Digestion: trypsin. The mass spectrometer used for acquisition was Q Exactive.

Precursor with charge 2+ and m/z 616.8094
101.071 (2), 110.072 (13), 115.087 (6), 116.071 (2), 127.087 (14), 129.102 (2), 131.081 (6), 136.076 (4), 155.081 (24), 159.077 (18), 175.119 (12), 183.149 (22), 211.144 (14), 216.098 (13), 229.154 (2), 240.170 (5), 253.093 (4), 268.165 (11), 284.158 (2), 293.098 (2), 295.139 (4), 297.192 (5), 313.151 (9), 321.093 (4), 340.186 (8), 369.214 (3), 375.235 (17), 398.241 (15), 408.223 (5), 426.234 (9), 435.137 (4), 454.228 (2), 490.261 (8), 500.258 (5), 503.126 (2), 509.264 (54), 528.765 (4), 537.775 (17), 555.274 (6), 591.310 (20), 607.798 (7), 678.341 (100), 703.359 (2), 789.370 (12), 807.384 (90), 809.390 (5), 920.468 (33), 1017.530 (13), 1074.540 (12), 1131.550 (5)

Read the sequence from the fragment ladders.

Neutral mass 1231.604 Da (precursor m/z 616.8094, 2+).

y series, reading in from the C-terminus, initial value water plus a proton (19.018):
y1 175.119: +156.101 = R
y3 375.235: +200.116 = possibly L/I + S, or T + V
y4 490.261: +115.026 = D
y5 591.310: +101.049 = T
y6 678.341: +87.031 = S
y7 807.384: +129.043 = E
y8 920.468: +113.084 = L/I
y9 1017.530: +97.062 = P
y10 1074.540: +57.010 = G
From the end of the y ladder to the whole peptide (MH+): 158.07 = possibly A + S, or G + T

b ladder, read from the N-terminal end, beginning with a proton (1.007):
b2 159.077: +158.070 = possibly A + S, or G + T
b3 216.098: +57.021 = G
b4 313.151: +97.053 = P
b5 426.234: +113.083 = L/I
b6 555.274: +129.040 = E

From these steps alone: [gap 158.070]GPLESTD[gap 200.116]R. Mass does not tell L from I, so L stands for either.

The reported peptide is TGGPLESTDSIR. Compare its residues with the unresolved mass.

158.070 = TG (calculated 158.069)
200.116 = SI (calculated 200.116)
Its calculated mass is 1231.604 Da, and the precursor gives 1231.604.

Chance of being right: 0.99
Matched peaks: 175.12 -> y(1) +R | 375.24 -> y(3) +SI | 490.26 -> y(4) +D | 591.31 -> y(5) +T | 678.34 -> y(6) +S | 807.38 -> y(7) +E | 920.47 -> y(8) +L | 1017.53 -> y(9) +P | 509.26 -> y(9)++ | 1074.54 -> y(10) +G | 537.78 -> y(10)++ | 159.08 -> b(2) +TG | 216.10 -> b(3) +G | 313.15 -> b(4) +P | 426.23 -> b(5) +L | 555.27 -> b(6) +E | 789.37 -> y(7)-H2O | 500.26 -> y(9)-H2O++ | 528.77 -> y(10)-H2O++ | 295.14 -> b(4)-H2O | 408.22 -> b(5)-H2O | 131.08 -> a(2) | 398.24 -> a(5) | 607.80 -> precursor-H2O++ | 127.09 -> internal GP-CO | 155.08 -> internal GP | 183.15 -> internal PL-CO | 211.14 -> internal PL | 268.17 -> internal GPL | 340.19 -> internal PLE